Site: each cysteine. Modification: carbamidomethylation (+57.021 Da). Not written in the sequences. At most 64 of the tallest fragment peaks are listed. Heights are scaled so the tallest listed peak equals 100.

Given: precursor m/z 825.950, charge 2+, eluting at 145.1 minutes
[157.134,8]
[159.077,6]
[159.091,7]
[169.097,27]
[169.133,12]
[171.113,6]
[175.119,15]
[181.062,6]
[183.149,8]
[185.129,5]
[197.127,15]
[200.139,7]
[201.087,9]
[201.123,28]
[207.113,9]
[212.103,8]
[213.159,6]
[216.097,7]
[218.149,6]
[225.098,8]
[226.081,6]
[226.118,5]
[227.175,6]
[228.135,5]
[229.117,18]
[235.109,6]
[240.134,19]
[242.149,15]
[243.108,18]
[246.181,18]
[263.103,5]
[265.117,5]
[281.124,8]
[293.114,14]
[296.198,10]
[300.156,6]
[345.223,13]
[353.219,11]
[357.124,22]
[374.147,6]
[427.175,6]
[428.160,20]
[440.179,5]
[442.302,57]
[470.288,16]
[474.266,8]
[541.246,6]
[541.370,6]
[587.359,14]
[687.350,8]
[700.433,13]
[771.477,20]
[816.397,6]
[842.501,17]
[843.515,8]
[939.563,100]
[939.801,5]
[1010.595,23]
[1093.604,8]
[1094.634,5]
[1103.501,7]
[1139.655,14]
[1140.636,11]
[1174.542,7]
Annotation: b2-18 (225.098); b2-17 (226.081); b2 (243.108); y2 (246.181); int. VPV (296.198); b3-17 (357.124); b3 (374.147); b4-18 (427.175); b4-17 (428.160); int. YEF (440.179); y4 (442.302); b5-17 (541.246); y5 (541.370)
Likeliest peptide: QNMALYEFLVPVVK
Assignment confidence: highly likely
Modified residues: none; Chemical formula: C78H123N17O20S; Backbone bonds with an ion: 5 of 13; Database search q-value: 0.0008; From protein: 3-methylmercaptopropionyl-CoA dehydrogenase (Rmet_0739, Q1LQF1); Taxon: Cupriavidus metallidurans; Measured neutral mass: 1649.885 Da; Order not shown by the fragments: Q1-N2, A4-L9, P11-V12, V13-K14
Probable second peptide in the scan: AGLMSQVESAEAYEAPAALIEGLR [z=3] - y1 (175.119); b3 (242.149); y3 (345.223); y4 (474.266); b7 (687.350); y6 (700.433); y9 (939.563); y10 (1010.595); b11 (1103.501); b12 (1174.542)

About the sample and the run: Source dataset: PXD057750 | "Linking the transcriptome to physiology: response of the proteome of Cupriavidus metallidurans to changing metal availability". Sample source (organism): Cupriavidus metallidurans CH34. Sample details: medium: Tris-buffered mineral salt medium with sodium gluconate. Proteolytic enzyme: trypsin. Measured on Orbitrap Exploris 480 (HCD).